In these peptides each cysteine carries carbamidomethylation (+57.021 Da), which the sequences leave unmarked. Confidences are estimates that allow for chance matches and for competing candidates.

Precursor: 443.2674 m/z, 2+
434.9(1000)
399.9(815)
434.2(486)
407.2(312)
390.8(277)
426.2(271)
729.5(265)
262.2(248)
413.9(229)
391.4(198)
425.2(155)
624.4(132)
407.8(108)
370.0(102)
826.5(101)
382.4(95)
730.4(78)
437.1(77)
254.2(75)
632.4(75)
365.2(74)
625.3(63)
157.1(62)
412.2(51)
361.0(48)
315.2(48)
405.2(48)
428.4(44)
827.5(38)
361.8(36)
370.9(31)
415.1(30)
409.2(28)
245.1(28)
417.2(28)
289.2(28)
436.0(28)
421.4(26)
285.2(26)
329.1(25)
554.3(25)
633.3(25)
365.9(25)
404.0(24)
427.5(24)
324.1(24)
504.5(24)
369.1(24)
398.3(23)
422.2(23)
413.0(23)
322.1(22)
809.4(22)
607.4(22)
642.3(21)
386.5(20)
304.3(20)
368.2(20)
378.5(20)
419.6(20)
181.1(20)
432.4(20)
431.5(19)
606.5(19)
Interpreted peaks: 434.2: p-H2O++; 390.8: b6++; 729.5: y6; 262.2: y2; 624.4: b5; 382.4: b3 or b6-NH3++; 730.4: y6 iso1; 254.2: b2; 632.4: y5; 625.3: b5 iso1; 245.1: y2-NH3; 633.3: y5 iso1; 607.4: b5-NH3; 606.5: b5-H2O
Proposed peptide: RPKIERS - 90%
Chemical formula: C37H68N14O11 | Explained intensity: 29% | Observed mass: 884.520 Da

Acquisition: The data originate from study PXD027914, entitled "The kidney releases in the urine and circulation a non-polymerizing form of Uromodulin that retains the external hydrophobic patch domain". Material from Homo sapiens was analysed. The study asks whether a non-polymerizing form of uromodulin that keeps the external hydrophobic patch (THP+EHP) exists in urine and serum. Uromodulin was immunoprecipitated from human urine (after removing polymerizing THP) or from serum and digested with trypsin or chymotrypsin to map its C terminus by LC-MS/MS with different fragmentation modes. The proteins underwent chymotrypsin digestion. Dissociation method: CID. Fragment m/z values are accurate only to about 0.5.